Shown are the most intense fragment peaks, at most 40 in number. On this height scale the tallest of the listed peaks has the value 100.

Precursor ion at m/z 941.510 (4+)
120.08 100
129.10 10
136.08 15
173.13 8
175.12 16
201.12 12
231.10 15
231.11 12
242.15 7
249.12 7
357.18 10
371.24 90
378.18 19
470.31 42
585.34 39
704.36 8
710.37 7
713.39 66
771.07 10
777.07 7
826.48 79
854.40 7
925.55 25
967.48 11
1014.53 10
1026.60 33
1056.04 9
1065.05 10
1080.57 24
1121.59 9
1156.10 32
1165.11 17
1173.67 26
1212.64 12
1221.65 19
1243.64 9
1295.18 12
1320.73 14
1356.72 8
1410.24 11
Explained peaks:
- Imm-F, 120.08
- y3, 371.24
- y7, 826.48
- y6, 713.39
- y4, 470.31
- y5, 585.34
- y9, 1026.60
- b21-H2O(2+), 1156.10
- y10, 1173.67
- y8, 925.55
- b10, 1080.57
- b22(2+), 1221.65
- b21(2+), 1165.11
- y1, 175.12
- b2, 231.10
- Imm-Y, 136.08
- y11, 1320.73
- internal LS, 201.12
- b23(2+), 1295.18
- b22-H2O(2+), 1212.64
- internal FT-H2O, 231.11
- b9, 967.48
- b25-H2O(2+), 1410.24
- internal LQD, 357.18
- b19(2+), 1065.05
- b18(2+), 1014.53
- b20(2+), 1121.59
- b11, 1243.64
- b19-H2O(2+), 1056.04
- internal LS-CO, 173.13
- b12, 1356.72
- b8, 854.40
- internal FT, 249.12
- b21(3+), 777.07
- b19(3+), 710.37
- internal LQ, 242.15
ID: TEVSSNHVLIYLDKVSNQTLSLFFTVLQDVPVR as its M+1 isotope (good)
Source protein: Alpha-2-macroglobulin (A2M, P01023)

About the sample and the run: The biological source of the sample is Homo sapiens. Sample details: material: blood plasma; clinical group: obesity; extract: undepleted plasma digest. The sample was digested using trypsin. Ions fragmented via HCD.